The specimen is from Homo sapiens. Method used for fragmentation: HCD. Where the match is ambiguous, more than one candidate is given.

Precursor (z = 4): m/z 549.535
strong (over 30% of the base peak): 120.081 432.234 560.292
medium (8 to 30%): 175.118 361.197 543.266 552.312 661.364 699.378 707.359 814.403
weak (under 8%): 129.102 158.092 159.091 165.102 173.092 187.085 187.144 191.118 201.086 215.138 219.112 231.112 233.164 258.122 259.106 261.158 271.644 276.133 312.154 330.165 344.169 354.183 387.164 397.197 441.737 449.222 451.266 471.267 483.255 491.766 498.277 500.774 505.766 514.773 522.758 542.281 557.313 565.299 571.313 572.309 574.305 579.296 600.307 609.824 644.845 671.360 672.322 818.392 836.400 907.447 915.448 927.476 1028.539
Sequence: REGKEVDTILFAEFQAWR [0.99]
Modifications: none; Molecular formula: C100H151N27O29; Theoretical neutral mass: 2194.1171 Da; Backbone bonds with an ion: 14 of 17; Protein match: Guanine nucleotide exchange factor for Rab-3A (RAB3IL1, Q8TBN0); Neutral mass: 2194.111 Da
Fragment assignments: Imm-F 120.081, y(1)-NH3 158.092, Imm-W 159.091, int(AE-CO) 173.092, y(1) 175.118, int(TI-CO) 187.144, int(FA-CO) 191.118, int(AE) 201.086, int(TI) 215.138, int(FA) 219.112, int(LF-CO) 233.164, int(AW) 258.122, int(LF) 261.158, int(FQ) 276.133, int(DTI-H2O) 312.154, int(DTI) 330.165, y(2)-NH3 344.169, y(5)++ 354.183, y(2) 361.197, y(3) 432.234, b(8)-H2O++ 449.222, b(4) 471.267, b(9)-H2O++ 505.766, b(9)++ 514.773, y(4)-H2O 542.281, y(4)-NH3 543.266, y(4) 560.292, b(10)++ 571.313, b(5) 600.307, b(11)++ 644.845, b(12)-H2O++ 671.360, b(6) 699.378, y(5) 707.359, b(7) 814.403, y(6)-H2O 818.392, y(6) 836.400, y(7) 907.447, b(8) 915.448, b(9) 1028.539